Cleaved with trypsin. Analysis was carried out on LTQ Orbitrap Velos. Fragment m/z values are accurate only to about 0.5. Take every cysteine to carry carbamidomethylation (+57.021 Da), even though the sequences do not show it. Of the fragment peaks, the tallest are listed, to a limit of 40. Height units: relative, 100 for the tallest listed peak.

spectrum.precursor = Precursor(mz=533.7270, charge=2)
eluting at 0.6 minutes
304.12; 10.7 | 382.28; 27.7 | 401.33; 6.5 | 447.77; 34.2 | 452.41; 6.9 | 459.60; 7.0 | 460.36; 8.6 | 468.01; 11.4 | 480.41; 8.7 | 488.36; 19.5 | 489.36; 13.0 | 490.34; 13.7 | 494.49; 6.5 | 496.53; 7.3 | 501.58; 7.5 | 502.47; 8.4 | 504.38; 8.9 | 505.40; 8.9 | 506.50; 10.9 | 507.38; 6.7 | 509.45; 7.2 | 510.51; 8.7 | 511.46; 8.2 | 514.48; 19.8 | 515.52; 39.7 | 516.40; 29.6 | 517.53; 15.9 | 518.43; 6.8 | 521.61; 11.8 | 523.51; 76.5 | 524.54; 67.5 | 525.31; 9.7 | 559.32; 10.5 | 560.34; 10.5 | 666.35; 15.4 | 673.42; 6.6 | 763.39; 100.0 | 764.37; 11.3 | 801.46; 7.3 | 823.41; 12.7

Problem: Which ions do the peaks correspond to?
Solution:
480.41	y4
666.35	y6 +AD
763.39	y7 +P
382.28	y7^2+
447.77	y8^2+ +M
505.40	y9^2+ +D
304.12	b3 +GDM
401.33	b4 +P
764.37	y7 isotope

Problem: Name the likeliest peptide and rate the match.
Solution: GDMPADFDAK (prob. 0.98)